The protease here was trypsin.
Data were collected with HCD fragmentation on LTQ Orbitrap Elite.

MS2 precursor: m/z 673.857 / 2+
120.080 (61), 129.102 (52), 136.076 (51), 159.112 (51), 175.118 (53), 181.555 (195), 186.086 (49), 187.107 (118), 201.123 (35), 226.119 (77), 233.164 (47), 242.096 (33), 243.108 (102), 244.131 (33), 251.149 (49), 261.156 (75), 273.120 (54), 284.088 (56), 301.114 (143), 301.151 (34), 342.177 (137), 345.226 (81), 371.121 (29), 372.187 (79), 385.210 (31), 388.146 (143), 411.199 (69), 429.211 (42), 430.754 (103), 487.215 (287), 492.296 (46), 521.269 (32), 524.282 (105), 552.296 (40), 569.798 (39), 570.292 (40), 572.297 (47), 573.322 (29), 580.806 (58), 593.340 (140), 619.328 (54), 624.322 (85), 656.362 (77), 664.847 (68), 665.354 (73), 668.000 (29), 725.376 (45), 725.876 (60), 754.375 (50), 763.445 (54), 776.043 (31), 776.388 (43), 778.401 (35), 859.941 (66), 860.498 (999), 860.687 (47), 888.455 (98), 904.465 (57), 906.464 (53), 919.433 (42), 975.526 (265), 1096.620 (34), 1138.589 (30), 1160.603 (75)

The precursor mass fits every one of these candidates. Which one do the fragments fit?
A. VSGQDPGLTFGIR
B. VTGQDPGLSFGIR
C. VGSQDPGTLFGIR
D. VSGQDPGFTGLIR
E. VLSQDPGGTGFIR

A, peptide VSGQDPGLTFGIR. Tally of matched b and y ions: 17 for A, 5 for B, 12 for C, 13 for D and 5 for E.

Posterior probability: 99%
Labelled peaks: 120.080 -> imm(F) | 159.112 -> a2 | 175.118 -> y1 | 186.086 -> internal GQ | 187.107 -> b2 | 226.119 -> b3-H2O | 244.131 -> b3 | 273.120 -> internal SGQ | 301.114 -> internal GQD | 345.226 -> y3 | 372.187 -> b4 | 388.146 -> internal SGQD | 430.754 -> y8^2+ | 487.215 -> b5 | 492.296 -> y4 | 552.296 -> y10^2+ | 572.297 -> y11-NH3^2+ | 580.806 -> y11^2+ | 593.340 -> y5 | 624.322 -> y12^2+ | 664.847 -> precursor-H2O^2+ | 665.354 -> precursor-H2O^2+ M+1 | 754.375 -> b8 | 763.445 -> y7 | 860.498 -> y8 | 975.526 -> y9 | 1160.603 -> y11